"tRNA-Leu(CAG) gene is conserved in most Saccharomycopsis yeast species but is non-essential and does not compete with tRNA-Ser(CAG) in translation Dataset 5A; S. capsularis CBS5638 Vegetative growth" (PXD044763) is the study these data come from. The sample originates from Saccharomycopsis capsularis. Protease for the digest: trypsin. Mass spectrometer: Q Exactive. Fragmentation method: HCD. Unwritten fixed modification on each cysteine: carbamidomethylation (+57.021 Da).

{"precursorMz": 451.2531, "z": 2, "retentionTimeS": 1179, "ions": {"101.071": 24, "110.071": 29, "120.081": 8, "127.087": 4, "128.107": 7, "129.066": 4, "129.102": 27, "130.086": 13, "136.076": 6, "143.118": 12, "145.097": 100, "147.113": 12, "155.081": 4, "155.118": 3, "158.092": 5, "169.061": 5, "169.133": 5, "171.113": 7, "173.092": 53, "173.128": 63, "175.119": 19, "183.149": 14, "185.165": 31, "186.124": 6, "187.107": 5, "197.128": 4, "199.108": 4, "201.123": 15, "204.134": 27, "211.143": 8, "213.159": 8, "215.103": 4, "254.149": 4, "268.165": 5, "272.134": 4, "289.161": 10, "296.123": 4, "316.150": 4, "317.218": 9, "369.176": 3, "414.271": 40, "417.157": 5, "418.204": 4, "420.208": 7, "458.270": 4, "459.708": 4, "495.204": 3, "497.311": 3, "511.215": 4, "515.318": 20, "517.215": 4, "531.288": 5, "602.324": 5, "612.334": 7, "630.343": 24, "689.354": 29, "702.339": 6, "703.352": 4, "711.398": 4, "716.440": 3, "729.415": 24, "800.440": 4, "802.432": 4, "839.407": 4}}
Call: TAVDTPLGK
Conf.: 99%
Also possible: nothing close
PTMs: none | Chemical formula: C39H68N10O14 | Explained intensity: 55% | Protein: Pentafunctional AROM polypeptide (DASC09_047580, A0AAV5QRL4) | Residues: 150-158 | Order not fixed by the main ion series: T1-A2
Labelled peaks: 147.113 is y1, 204.134 is y2, 317.218 is y3, 414.271 is y4, 515.318 is y5, 630.343 is y6, 729.415 is y7, 173.092 is b2, 129.102 is y1-H2O, 130.086 is y1-NH3, 186.124 is y2-H2O, 187.107 is y2-NH3, 497.311 is y5-H2O, 612.334 is y6-H2O, 711.398 is y7-H2O, 155.081 is b2-H2O, 254.149 is b3-H2O, 369.176 is b4-H2O, 145.097 is a2, 143.118 is int AV-CO, 171.113 is int AV, 183.149 is int PL-CO, 199.108 is int TP, 211.143 is int PL, 215.103 is int VD, 268.165 is int PLG, 316.150 is int VDT